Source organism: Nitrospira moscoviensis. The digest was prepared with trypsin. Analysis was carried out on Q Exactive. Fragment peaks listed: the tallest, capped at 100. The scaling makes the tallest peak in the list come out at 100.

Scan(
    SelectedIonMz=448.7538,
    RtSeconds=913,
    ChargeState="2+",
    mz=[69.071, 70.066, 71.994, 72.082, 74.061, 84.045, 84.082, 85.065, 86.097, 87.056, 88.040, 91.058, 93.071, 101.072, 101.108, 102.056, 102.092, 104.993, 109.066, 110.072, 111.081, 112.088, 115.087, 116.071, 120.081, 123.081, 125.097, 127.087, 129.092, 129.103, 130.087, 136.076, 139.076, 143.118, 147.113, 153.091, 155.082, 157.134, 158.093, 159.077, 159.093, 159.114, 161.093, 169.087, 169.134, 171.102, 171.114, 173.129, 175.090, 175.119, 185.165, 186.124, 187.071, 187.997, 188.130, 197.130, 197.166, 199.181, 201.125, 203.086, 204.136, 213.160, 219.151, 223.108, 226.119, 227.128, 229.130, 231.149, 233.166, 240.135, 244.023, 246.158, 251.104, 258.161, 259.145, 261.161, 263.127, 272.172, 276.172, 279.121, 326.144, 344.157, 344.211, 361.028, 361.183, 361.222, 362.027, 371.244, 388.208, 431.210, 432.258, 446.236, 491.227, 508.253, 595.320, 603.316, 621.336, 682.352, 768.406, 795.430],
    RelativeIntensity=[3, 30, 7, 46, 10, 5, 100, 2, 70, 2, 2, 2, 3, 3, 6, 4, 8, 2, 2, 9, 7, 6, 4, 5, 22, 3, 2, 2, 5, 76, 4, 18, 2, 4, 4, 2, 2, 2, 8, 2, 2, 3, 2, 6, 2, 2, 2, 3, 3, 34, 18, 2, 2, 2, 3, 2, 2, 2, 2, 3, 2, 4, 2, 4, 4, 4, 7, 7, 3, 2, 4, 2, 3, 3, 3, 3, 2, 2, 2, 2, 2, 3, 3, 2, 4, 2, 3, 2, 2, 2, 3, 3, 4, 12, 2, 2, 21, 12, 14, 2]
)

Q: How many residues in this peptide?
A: Its length is 7 residues.

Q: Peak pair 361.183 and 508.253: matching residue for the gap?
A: The difference is 147.070, which corresponds to phenylalanine (F), residue mass 147.068.

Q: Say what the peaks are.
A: 84.045 [imm E-H2O] | 84.082 [imm K-NH3] | 86.097 [imm L/I] | 101.108 [a1] | 102.056 [imm E] | 112.088 [imm R-NH3] | 120.081 [imm F] | 158.093 [y1-NH3] | 175.119 [y1] | 258.161 [b2-H2O] | 259.145 [b2-NH3] | 276.172 [b2] | 344.157 [y3-NH3] | 361.183 [y3] | 371.244 [b3-H2O] | 491.227 [y4-NH3] | 508.253 [y4] | 621.336 [y5] | 768.406 [y6]

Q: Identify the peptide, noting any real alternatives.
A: KFLFGER (99%)

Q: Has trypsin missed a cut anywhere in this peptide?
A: 1, located after K1.

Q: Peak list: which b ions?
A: b2.

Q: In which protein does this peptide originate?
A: Small ribosomal subunit protein uS2 (rpsB, A0A0K2GB56), residues 29 to 35.

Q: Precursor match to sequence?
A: The calculated m/z comes out at 448.7531, for an error of +1.6 ppm.